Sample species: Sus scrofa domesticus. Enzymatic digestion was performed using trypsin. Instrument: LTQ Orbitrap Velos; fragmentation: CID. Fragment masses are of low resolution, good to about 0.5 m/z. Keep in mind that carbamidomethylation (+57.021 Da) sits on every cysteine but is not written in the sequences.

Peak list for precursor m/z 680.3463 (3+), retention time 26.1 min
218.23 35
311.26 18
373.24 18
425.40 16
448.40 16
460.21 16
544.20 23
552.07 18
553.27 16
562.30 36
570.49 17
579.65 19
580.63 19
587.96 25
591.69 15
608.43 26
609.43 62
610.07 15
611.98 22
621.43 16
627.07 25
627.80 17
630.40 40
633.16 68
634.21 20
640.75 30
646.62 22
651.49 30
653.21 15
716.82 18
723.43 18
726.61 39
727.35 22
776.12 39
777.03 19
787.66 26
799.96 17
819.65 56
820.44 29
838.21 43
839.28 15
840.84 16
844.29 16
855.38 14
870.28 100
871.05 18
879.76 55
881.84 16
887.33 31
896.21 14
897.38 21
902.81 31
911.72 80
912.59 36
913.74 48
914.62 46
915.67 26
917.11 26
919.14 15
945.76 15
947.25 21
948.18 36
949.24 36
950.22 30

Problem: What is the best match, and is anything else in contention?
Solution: AAASTSVKPIFSRDM[Oxidation]NEAK (confidence 98%)

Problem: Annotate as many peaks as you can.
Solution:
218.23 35 y2
311.26 18 ?
373.24 18 ?
425.40 16 ?
448.40 16 ?
460.21 16 ?
544.20 23 ?
552.07 18 ?
553.27 16 ?
562.30 36 ?
570.49 17 b7-H2O
579.65 19 ?
580.63 19 ?
587.96 25 ?
591.69 15 ?
608.43 26 y5
609.43 62 y16+++
610.07 15 ?
611.98 22 ?
621.43 16 ?
627.07 25 ?
627.80 17 ?
630.40 40 ?
633.16 68 y17+++
634.21 20 ?
640.75 30 ?
646.62 22 ?
651.49 30 ?
653.21 15 ?
716.82 18 b14++
723.43 18 y6
726.61 39 y12++
727.35 22 ?
776.12 39 y13++
777.03 19 ?
787.66 26 ?
799.96 17 ?
819.65 56 y14++
820.44 29 ?
838.21 43 b16-H2O++
839.28 15 ?
840.84 16 ?
844.29 16 ?
855.38 14 ?
870.28 100 y15++
871.05 18 ?
879.76 55 y7
881.84 16 ?
887.33 31 ?
896.21 14 ?
897.38 21 ?
902.81 31 ?
911.72 80 b17++
912.59 36 ?
913.74 48 y16++
914.62 46 ?
915.67 26 ?
917.11 26 ?
919.14 15 ?
945.76 15 ?
947.25 21 b18++
948.18 36 ?
949.24 36 ?
950.22 30 ?

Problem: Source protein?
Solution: NADH dehydrogenase [ubiquinone] 1 alpha subcomplex subunit 6 (A0A8D1W6V0), residues 37 to 55 (shared; other genes: 5).

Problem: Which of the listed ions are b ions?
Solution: b14, b17 and b18.

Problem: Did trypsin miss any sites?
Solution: Cleavage was missed after R13, for a total of 1.

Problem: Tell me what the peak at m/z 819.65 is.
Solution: The peak at m/z 819.65 belongs to y14++, i.e. the last 14 residues (SVKPIFSRDMNEAK), charge 2+.